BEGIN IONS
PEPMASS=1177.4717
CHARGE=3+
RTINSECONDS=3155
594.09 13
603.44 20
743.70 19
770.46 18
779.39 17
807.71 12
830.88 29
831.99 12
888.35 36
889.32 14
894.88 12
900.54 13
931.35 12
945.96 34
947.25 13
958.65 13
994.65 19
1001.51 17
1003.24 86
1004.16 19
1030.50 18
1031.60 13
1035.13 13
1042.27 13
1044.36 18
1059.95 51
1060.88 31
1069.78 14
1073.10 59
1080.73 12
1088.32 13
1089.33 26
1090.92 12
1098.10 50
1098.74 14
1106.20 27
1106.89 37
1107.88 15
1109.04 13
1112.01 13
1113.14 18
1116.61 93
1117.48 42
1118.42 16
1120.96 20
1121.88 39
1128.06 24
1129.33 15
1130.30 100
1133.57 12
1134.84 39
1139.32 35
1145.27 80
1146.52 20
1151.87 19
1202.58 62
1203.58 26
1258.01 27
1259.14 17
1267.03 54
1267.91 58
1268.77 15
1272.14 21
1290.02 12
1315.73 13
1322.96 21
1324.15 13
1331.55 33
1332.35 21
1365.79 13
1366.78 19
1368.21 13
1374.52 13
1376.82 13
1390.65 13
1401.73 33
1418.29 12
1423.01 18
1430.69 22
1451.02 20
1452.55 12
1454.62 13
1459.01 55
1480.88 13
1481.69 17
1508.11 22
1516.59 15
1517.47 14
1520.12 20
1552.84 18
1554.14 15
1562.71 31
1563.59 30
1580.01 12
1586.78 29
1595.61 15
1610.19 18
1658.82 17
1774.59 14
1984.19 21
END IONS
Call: S[Phospho]EGGADDSAEEGDLLDDDDNEDRGDDQLELIK (0.75) / SEGGADDS[Phospho]AEEGDLLDDDDNEDRGDDQLELIK (0.20)
Too few site-determining ions to place the modification firmly.
Source protein: Heterogeneous nuclear ribonucleoproteins C1/C2 (HNRNPC, P07910); Species: Homo sapiens; Neutral mass: 3529.393 Da
Peak assignments (best match):
y10++	594.09
y17++	1003.24
y9	1030.50
y9 iso1	1031.60
y18++ or y29+++	1059.95
y31+++	1121.88
precursor-H3PO4+++	1145.27
y22++	1267.03
y23++	1331.55
y24++	1366.78
y12	1430.69
b27++	1459.01

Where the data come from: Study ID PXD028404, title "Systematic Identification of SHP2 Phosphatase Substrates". Origin (species): Homo sapiens. The study identifies direct substrates of the tyrosine phosphatase SHP2 (PTPN11) by combining three phosphoproteomic experiments in SHP2-knockout HEK293 cells re-expressing wild-type or substrate-trapping (C459S/D425A) SHP2 after EGF stimulation. The experiments are pull-down of the trapping mutant complex, global phosphotyrosine profiling, and an in vitro dephosphorylation assay of vanadate-released trapped substrates. DOK1 pull-downs were used for validation. Sample details: strain: HEK293 SHP2 knockout; material: cells; genotype: wild-type SHP2; treatment: EGF. Cleavage enzyme: trypsin. Instrument and fragmentation method: LTQ Orbitrap Velos, CID. Low-resolution MS/MS; allow 0.5 m/z on fragment masses.